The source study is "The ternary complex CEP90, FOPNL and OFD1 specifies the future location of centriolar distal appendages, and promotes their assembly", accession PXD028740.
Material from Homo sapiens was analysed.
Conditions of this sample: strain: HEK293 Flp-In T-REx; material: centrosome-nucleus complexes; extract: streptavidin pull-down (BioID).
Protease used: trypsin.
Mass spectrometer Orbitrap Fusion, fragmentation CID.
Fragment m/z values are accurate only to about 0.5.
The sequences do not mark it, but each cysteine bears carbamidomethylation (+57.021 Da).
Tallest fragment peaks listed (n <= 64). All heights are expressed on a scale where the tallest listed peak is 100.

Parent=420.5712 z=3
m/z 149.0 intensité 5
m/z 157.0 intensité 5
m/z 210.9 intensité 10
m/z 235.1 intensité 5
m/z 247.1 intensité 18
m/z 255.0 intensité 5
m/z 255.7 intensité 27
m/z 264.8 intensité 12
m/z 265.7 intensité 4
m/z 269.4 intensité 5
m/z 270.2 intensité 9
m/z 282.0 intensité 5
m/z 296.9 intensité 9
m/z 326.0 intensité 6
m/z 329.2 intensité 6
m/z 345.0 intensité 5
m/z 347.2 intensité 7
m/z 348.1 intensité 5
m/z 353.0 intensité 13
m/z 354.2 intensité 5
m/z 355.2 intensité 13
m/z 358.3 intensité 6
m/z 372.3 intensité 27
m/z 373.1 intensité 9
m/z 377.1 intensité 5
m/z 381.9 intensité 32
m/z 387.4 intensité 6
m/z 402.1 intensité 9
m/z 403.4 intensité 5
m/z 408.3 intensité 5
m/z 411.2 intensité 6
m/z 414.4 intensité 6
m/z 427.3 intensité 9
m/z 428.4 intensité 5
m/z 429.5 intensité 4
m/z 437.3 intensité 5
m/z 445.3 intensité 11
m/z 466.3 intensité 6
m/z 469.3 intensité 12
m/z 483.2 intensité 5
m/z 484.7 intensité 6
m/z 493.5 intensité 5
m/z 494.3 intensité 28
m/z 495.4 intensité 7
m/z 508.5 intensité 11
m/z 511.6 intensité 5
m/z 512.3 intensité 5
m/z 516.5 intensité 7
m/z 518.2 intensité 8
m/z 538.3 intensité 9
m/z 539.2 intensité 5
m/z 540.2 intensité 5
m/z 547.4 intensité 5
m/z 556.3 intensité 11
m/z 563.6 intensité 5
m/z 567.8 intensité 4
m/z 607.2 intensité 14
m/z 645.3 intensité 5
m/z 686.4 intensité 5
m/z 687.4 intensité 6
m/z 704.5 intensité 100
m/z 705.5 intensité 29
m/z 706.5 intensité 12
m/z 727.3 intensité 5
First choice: KENPSPLFSIK
P(correct): 99%
Modifications: none | Formula: C58H94N14O17 | Explained intensity: 43% | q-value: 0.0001 | From protein: PHD and RING finger domain-containing protein 1 (PHRF1, Q9P1Y6) | Stretches of unproven order: K1-N3, P6-L7, S9-K11
Ion assignments:
mz,ion
704.5,y6
705.5,y6 iso1
494.3,y4
372.3,b3
355.2,b3-17
353.0,y6^2+
469.3,b4
556.3,b5
373.1,b3 iso1
538.3,b5-18
347.2,y3
495.4,y4 iso1
329.2,y3-18
354.2,b3-18